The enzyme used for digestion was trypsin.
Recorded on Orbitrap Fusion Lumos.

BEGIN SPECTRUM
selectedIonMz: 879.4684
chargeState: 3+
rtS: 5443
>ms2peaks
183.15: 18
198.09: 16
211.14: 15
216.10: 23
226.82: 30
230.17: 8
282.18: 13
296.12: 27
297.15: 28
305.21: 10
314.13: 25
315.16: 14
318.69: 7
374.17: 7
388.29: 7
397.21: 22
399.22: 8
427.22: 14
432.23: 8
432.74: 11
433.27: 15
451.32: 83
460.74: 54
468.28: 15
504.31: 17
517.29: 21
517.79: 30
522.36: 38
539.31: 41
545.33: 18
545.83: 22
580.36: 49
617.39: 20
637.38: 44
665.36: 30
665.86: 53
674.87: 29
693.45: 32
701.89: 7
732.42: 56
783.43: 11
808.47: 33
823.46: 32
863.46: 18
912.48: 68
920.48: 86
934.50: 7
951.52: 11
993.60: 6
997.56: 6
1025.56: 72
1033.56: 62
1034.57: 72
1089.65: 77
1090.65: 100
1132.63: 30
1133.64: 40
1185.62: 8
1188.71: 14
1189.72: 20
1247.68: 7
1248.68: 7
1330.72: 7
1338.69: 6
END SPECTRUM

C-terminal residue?
K, that is, lysine.

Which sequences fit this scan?
#1 (+304.21)-YAPFEIPSEIYAQWDAK(+304.21) - 99%

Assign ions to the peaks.
451.32 y1, 1025.56 b6, 912.48 b5, 637.38 y3, 539.31 b2, 522.36 y2, 823.46 y4, 296.12 int. PSE-H2O, 314.13 int. PSE, 468.28 b1, 427.22 int. EIPS, 951.52 y5, 783.43 b4, 305.21 whole tag, 1185.62 y7, 934.50 y5-NH3, 374.17 int. PFE, 1338.69 b9, 997.56 a6

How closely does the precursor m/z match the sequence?
The calculated m/z is 879.4679, so the error is +0.5 ppm.

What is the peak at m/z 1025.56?
The ion observed at m/z 1025.56 is b6. It represents the first 6 residues (YAPFEI), charge 1+.